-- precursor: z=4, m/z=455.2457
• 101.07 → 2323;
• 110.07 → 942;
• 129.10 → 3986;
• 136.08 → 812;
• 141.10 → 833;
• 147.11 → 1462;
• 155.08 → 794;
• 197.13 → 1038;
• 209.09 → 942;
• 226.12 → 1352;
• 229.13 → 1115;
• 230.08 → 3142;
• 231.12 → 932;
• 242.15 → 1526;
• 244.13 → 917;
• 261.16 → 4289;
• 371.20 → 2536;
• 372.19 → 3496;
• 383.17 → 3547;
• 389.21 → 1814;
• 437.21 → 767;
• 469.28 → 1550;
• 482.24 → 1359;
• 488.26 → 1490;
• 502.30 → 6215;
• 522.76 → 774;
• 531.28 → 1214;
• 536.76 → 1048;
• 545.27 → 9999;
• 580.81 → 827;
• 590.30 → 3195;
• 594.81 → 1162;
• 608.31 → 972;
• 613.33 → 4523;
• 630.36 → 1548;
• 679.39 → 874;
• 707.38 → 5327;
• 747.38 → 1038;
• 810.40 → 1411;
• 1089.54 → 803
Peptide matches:
  DNIKHVPGGGNVQIQNK (high)
PTMs: none | Molecular formula: C77H128N26O25 | Calculated monoisotopic mass: 1816.9544 Da | Explained intensity: 86% | Cleavages seen: 10 of 16 | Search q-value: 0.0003 | From protein: Microtubule-associated protein 4 (MAP4, P27816) | Location: 1012-1028 | Protein's organism: Homo sapiens | Measured neutral mass: 1816.954 Da | Residues the ladder does not order: D1-N2, I3-H5, P7-G10
Assigned peaks: 101.07 Imm-Q, 110.07 Imm-H, 129.10 y1-H2O, 147.11 y1, 155.08 internal-PG, 197.13 internal-VP, 230.08 b2, 242.15 internal-QI, 244.13 y2-NH3, 261.16 y2, 371.20 y3-H2O, 372.19 y3-NH3, 383.17 internal-PGGGN, 389.21 y3, 469.28 internal-VQIQ, 482.24 internal-PGGGNV, 488.26 b10^2, 502.30 y4, 536.76 b11-NH3^2, 545.27 b11^2, 590.30 b5-H2O, 594.81 b12^2, 608.31 b5, 613.33 y5-NH3, 630.36 y5, 679.39 a6, 707.38 b6, 1089.54 b11

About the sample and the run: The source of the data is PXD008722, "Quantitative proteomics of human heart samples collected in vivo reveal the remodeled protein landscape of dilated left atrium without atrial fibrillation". Taxon: Homo sapiens. Sample details: material: right atrium biopsy; clinical group: mitral valve regurgitation; fraction: 6. Protease used: trypsin. Instrument: Q Exactive; fragmentation: HCD.